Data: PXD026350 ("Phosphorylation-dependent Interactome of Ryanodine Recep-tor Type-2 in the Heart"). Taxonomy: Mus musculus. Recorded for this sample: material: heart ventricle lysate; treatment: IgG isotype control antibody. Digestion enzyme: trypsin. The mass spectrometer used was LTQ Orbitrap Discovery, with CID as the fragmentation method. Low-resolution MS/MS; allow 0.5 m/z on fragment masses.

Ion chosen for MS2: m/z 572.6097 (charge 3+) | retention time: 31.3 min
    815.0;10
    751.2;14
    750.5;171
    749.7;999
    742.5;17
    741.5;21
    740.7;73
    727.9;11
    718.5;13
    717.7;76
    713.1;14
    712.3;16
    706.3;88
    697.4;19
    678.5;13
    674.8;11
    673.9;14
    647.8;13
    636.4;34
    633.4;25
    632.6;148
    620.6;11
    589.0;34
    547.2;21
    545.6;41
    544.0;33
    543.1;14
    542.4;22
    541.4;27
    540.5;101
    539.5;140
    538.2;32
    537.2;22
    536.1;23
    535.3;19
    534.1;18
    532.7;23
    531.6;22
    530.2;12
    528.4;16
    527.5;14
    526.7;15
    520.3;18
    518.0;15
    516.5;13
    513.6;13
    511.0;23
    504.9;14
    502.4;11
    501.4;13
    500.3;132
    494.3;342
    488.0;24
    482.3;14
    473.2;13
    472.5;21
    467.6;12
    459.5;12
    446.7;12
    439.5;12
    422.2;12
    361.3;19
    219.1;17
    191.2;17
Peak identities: 749.7 [y13++] | 494.3 [y13-H2O+++ or y13-NH3+++] | 632.6 [y11++] | 539.5 [y9++] | 500.3 [y13+++] | 706.3 [y12++] | 636.4 [y5+] | 589.0 [y10++] | 511.0 [y8++]
Sequences that fit: {"SMSM[+15.9949]SVGERVTLTC[+71.0371]K": "moderate, 70%"}
Neutral mass: 1714.807 Da